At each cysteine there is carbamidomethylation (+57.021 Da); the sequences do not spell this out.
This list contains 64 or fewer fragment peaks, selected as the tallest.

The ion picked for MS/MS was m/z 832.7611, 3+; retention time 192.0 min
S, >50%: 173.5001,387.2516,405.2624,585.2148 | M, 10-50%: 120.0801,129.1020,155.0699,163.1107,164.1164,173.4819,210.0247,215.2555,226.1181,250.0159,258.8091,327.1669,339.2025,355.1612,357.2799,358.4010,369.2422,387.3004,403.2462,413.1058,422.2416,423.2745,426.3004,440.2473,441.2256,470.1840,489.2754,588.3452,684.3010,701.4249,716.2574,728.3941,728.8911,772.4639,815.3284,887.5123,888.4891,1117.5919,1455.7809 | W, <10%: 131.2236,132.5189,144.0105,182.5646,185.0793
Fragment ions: b6 at 585.21; y5 at 588.35; y4 at 489.28; y13(2+) isotope at 728.89; b7 at 716.26; y13(2+) at 728.39; y10 at 1117.59; internal-LPQ at 339.20; b8 at 815.33; y6 at 701.42; b4 at 355.16; y7 at 772.46; y13 at 1455.78; b5 at 470.18; a4 at 327.17; internal-PQIT at 440.25
Possible sequences:
1) (pyro)-QSGVDDMVLLPQITEDAIVSNLR [99%]
Molecular formula: C107H178N28O38S
Backbone bonds with an ion: 11 of 22
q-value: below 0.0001
Measured neutral mass: 2495.261 Da
Residues the ladder does not order: Q1-V4, P11-I13, T14-D16, S20-R23

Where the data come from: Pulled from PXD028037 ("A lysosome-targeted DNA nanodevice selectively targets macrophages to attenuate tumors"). Material from Mus musculus was analysed. enzyme=trypsin. Recorded with HCD fragmentation (instrument: Orbitrap Fusion Lumos).